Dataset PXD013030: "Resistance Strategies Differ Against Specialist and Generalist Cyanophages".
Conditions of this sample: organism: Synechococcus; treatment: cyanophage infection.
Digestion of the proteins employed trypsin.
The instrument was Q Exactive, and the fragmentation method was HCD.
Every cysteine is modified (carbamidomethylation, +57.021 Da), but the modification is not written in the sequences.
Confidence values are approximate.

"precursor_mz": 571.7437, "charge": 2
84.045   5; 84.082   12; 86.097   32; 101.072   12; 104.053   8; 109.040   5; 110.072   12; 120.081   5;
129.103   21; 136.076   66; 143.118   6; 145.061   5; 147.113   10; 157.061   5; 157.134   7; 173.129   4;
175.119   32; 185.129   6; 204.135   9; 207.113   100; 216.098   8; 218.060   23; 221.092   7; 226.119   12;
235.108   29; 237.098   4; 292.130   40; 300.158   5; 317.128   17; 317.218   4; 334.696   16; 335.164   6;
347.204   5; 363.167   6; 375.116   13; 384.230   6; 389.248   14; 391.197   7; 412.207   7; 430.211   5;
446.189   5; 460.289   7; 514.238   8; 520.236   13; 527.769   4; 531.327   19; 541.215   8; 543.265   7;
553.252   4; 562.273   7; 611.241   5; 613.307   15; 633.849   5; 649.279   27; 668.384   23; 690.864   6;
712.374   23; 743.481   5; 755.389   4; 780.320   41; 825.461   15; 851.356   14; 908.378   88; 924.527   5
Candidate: AYGAMEESER, probability 99%
PTMs: none | Formula: C46H71N13O19S | Precursor error: +1.6 ppm | Precursor neutral mass: 1141.473 Da | Order not fixed by the main ion series: A1-Y2, S8-E9
Peak annotations: imm. E-H2O = 84.045, imm. M = 104.053, imm. Y = 136.076, y1+ = 175.119, a2+ = 207.113, int YG = 221.092, b2+ = 235.108, b3+ = 292.130, b4+ = 363.167, y3+ = 391.197, y4+ = 520.236, y5+ = 649.279, y6+ = 780.320, y7+ = 851.356, y8+ = 908.378